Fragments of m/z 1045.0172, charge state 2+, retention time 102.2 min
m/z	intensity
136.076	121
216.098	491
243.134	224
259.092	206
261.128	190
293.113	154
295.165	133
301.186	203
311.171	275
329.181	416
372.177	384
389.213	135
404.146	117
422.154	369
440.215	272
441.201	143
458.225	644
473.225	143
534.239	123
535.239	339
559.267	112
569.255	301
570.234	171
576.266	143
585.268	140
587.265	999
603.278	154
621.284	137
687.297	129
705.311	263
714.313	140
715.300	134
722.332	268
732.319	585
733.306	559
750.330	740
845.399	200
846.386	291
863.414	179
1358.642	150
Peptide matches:
1) IM[Oxidation]VGSNLDDEQLQQIVDR	0.60
2) another sequence or form	0.40
Peak identities:
261.128	b2+
389.213	y3+
846.386	b8+
1358.642	y11+

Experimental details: Proteins were subjected to digestion with trypsin. The technique used to fragment the peptides was HCD.